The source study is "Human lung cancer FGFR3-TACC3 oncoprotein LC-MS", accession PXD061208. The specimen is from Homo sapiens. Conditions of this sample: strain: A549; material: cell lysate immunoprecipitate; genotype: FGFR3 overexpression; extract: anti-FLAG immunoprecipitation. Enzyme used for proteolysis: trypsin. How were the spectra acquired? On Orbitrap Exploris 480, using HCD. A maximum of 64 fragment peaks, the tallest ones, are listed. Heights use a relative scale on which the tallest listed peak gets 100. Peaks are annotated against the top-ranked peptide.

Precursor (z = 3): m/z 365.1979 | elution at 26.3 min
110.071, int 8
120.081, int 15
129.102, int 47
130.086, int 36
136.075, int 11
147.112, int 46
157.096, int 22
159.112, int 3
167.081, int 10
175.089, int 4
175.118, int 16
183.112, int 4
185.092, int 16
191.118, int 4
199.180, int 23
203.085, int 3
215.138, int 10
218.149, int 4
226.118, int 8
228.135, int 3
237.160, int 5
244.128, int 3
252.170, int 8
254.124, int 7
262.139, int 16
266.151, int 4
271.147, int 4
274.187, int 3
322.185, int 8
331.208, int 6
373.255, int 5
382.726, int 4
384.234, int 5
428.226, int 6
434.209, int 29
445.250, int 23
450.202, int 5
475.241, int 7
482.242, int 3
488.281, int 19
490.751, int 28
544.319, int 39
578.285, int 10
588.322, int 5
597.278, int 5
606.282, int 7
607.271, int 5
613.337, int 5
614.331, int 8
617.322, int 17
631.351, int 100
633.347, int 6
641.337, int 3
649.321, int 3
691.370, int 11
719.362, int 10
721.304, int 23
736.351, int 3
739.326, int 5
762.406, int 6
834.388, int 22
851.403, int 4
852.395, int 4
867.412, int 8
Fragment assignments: 147.112 = y_1 +K, 262.139 = y_2 +D, 450.202 = y_4 +GM, 867.412 = y_7 +NRF, 434.209 = y_7^2, 490.751 = y_8^2 +L, 129.102 = y_1-H2O, 130.086 = y_1-NH3, 244.128 = y_2-H2O, 482.242 = y_8-NH3^2, 199.180 = a_2, 384.234 = int. LNR, 475.241 = int. NRFG, 120.081 = F immonium
Candidate peptides: {"LLNRFGMDK": "99%"}
PTMs: none | Elemental formula: C48H80N14O13S | Monoisotopic mass: 1092.5750 Da | Intensity explained: 34% | Backbone bonds with an ion: 5 of 8 | Precursor neutral mass: 1092.572 Da